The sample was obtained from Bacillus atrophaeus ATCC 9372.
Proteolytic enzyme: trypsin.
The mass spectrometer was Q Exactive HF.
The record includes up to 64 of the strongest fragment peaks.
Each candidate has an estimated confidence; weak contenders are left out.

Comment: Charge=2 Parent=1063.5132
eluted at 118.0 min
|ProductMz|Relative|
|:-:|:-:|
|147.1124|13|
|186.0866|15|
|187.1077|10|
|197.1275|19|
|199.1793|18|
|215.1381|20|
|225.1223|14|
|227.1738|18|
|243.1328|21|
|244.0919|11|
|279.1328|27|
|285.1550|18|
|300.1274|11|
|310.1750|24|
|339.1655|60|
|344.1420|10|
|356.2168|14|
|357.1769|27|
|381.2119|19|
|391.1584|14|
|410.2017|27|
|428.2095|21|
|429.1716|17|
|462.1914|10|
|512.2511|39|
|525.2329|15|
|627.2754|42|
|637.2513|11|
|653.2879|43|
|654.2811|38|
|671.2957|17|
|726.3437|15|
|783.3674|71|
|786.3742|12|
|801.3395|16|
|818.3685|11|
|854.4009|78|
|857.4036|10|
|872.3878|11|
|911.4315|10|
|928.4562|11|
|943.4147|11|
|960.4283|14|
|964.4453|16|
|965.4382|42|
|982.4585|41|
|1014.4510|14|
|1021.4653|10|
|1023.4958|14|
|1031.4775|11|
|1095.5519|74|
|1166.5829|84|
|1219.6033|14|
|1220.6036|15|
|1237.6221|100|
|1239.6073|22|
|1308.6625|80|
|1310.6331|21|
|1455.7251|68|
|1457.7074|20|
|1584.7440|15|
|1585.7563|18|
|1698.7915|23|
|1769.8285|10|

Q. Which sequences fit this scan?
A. EINANEFAAALQAGVDMAYK
Conf.: almost certain, 99%

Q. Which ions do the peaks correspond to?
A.
- y1, 147.1124
- y2, 310.1750
- y3, 381.2119
- y4, 512.2511
- y5, 627.2754
- y6, 726.3437
- y7, 783.3674
- y8, 854.4009
- y9, 982.4585
- y10, 1095.5519
- y11, 1166.5829
- y12, 1237.6221
- y13, 1308.6625
- y14, 1455.7251
- y15, 1584.7440
- y16, 1698.7915
- y17, 1769.8285
- b2, 243.1328
- b3, 357.1769
- b4, 428.2095
- b6, 671.2957
- b7, 818.3685
- b9, 960.4283
- b10, 1031.4775
- y9-H2O, 964.4453
- y9-NH3, 965.4382
- y12-H2O, 1219.6033
- y12-NH3, 1220.6036
- b2-H2O, 225.1223
- b3-H2O, 339.1655
- b4-H2O, 410.2017
- b5-NH3, 525.2329
- b6-H2O, 653.2879
- b6-NH3, 654.2811
- b7-NH3, 801.3395
- b8-NH3, 872.3878
- b9-NH3, 943.4147
- b10-NH3, 1014.4510
- a2, 215.1381
- int NA, 186.0866
- int NE, 244.0919
- int NAN, 300.1274
- int NEF, 391.1584
- int NANE, 429.1716
- y15 13C, 1585.7563